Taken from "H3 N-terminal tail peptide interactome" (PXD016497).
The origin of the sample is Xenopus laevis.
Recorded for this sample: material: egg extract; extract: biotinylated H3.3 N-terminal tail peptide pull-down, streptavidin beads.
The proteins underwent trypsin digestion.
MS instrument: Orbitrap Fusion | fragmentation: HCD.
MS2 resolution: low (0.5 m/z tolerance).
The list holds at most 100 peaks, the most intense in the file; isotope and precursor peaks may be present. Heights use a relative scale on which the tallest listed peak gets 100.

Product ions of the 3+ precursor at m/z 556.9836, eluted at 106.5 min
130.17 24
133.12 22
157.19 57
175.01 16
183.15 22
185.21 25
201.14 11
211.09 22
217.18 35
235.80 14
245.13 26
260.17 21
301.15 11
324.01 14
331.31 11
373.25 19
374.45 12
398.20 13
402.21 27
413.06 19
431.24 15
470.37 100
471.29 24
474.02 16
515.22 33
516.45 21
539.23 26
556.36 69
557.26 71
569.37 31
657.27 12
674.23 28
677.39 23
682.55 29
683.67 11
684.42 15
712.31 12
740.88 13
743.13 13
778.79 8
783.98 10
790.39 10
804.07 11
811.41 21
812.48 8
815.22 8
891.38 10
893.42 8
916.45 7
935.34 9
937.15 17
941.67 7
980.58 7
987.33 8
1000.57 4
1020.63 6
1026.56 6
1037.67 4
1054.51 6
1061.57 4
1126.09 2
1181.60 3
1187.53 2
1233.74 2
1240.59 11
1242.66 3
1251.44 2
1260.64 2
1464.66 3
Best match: ALPFWNEEIVPLIK 0.99
Molecular formula: C82H125N17O20; Theoretical neutral mass: 1667.9287 Da; Bond coverage: 9 of 13; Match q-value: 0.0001; Observed mass: 1667.929 Da; Residues whose order the peaks leave open: A1-L2, P3-F4, N6-E7, I13-K14
Fragment annotation: 157.19 a2, 185.21 b2, 235.80 y4²⁺, 260.17 y2, 373.25 y3, 470.37 y4, 471.29 y4+i, 569.37 y5, 682.55 y6, 683.67 y6+i, 712.31 b6-NH3, 743.13 y12²⁺, 790.39 y13-H2O²⁺, 811.41 y7, 812.48 y7+i, 987.33 b8, 1037.67 y9-NH3, 1054.51 y9, 1181.60 b10-H2O, 1240.59 y10